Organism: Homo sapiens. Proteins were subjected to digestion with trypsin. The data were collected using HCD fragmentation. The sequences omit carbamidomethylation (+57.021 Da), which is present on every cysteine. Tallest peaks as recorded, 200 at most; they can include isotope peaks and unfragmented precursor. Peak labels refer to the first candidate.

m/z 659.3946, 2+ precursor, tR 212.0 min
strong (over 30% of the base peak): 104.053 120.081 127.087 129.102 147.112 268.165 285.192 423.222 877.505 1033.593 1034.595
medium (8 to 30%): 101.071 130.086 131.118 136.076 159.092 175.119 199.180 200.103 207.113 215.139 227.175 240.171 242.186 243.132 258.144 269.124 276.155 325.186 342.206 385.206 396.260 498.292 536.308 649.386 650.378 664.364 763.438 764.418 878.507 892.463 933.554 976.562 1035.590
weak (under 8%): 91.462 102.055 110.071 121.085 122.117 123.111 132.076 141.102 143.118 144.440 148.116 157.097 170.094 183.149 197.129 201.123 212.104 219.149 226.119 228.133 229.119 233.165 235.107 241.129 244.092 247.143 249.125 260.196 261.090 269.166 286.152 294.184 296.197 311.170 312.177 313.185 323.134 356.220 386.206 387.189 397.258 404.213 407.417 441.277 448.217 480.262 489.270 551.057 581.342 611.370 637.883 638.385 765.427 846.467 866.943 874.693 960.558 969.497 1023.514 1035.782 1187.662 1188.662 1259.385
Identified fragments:
- 147.11: y1 +K
- 276.16: y2 +E
- 423.22: y3 +F
- 536.31: y4 +I
- 649.39: y5 +L
- 764.42: y6 +D
- 877.51: y7 +I
- 976.56: y8 +V
- 1033.59: y9 +G
- 581.34: y10++ +K
- 157.10: b1 +[Carbamyl]-L
- 285.19: b2 +K
- 441.28: b4 +GV
- 130.09: y1-NH3
- 258.14: y2-H2O
- 268.17: b2-NH3
- 325.19: b3-NH3
- 129.10: a1
- 650.38: p-H2O++
- 199.18: int(LI-CO)
- 201.12: int(ID-CO)
- 227.18: int(LI)
- 229.12: int(ID)
- 385.21: int(GVID)
- 489.27: int(DLIF)
- 102.06: imm(E)
- 120.08: imm(F)
- 121.09: imm(F) 13C
- 148.12: y1 13C
- 269.17: b2-NH3 13C
- 765.43: y6 13C
- 878.51: y7 13C
- 1034.60: y9 13C
- 1035.59: y9 13C2
Hits:
1. [Carbamyl]-LKGVIDLIFEK | 0.99
PTMs: carbamylation on the N-terminus; Intensity explained: 56%; Bonds covered: 10 of 10; From protein: Eukaryotic translation initiation factor 4 gamma 1 (EIF4G1, Q04637); Position in protein: 794-804; Species: Homo sapiens